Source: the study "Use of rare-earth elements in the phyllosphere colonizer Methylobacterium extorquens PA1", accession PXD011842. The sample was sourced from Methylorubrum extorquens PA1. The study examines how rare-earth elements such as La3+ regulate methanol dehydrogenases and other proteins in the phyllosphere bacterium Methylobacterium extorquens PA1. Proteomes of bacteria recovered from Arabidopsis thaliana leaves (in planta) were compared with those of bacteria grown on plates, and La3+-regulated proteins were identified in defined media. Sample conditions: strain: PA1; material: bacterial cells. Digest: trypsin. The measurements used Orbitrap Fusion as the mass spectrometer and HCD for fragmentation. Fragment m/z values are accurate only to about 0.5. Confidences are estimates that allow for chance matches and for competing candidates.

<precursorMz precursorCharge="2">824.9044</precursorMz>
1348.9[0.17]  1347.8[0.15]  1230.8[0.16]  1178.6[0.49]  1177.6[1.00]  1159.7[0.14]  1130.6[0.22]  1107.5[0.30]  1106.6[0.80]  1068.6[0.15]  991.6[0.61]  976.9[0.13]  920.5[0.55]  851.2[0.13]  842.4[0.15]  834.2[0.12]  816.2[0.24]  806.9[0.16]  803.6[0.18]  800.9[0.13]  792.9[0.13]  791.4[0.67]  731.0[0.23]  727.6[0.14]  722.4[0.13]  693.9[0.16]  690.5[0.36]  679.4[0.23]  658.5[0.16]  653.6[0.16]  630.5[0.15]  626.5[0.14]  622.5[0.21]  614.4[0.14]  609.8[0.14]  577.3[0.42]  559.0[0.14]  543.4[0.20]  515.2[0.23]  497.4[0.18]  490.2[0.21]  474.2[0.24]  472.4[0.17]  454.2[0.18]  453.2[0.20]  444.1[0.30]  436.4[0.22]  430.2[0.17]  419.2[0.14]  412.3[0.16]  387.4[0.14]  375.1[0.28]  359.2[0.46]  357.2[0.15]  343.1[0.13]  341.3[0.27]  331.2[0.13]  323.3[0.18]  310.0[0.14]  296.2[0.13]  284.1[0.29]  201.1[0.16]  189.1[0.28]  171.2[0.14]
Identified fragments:
b2-18: 171.2
b2: 189.1
b3-18: 284.1
a4: 331.2
b4-18: 341.3
y3-18: 357.2
b4: 359.2
y3: 375.1
b5: 472.4
y4: 490.2
b6: 543.4
y5: 577.3
a7: 630.5
b7: 658.5
y6: 690.5
y14^2: 731.0
y7: 791.4
p-18^2: 816.2
y8: 920.5
y9: 991.6
y10: 1106.6
y10+i: 1107.5
b12: 1159.7
y11: 1177.6
y11+i: 1178.6
y13: 1347.8
Proposed peptide: TSLGLADAETLSDEAR
Match probability: 0.99
Elemental formula: C67H113N19O29; Precursor error: -0.6 ppm; Bond coverage: 12 of 15; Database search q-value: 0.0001; Organism: Methylorubrum extorquens; Residues whose order the peaks leave open: T1-S2, E14-R16